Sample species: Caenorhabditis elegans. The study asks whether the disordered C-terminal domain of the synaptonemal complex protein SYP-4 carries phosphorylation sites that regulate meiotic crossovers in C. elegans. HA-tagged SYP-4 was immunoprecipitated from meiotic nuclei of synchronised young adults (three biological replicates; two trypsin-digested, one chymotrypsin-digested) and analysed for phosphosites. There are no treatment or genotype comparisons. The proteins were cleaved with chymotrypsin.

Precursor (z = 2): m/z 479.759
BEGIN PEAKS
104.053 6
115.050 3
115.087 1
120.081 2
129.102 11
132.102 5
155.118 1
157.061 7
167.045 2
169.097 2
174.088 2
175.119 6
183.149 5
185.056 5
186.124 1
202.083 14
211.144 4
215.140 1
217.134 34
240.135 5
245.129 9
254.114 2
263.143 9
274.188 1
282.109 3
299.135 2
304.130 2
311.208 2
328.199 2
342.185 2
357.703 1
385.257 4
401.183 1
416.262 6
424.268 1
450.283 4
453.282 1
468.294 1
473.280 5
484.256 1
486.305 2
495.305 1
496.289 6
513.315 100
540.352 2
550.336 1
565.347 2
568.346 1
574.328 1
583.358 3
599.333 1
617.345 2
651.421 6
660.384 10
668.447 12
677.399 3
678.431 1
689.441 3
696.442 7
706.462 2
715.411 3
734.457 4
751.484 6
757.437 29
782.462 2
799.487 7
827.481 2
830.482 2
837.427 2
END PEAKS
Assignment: SNPFPAAVR (99%)
Modified residues: none | Formula: C43H67N13O12 | Explained intensity: 60% | Bond coverage: 6 of 8 | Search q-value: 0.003 | Source protein: Propionyl-CoA carboxylase beta chain, mitochondrial (pccb-1, Q20676) | Position in protein: 488-496 | Species: Caenorhabditis elegans | Neutral mass: 957.503 Da | Peptide ends: one end was not made by the enzyme
Peak identities: 120.081 Imm-F; 169.097 internal-PA; 174.088 a2; 175.119 y1; 185.056 b2-NH3; 202.083 b2; 217.134 internal-PF-CO; 240.135 internal-PAA; 245.129 internal-PF; 274.188 y2; 282.109 b3-NH3; 299.135 b3; 328.199 y3-NH3; 342.185 internal-PFP; 416.262 y4; 484.256 internal-PFPAA; 496.289 y5-NH3; 513.315 y5; 660.384 y6; 757.437 y7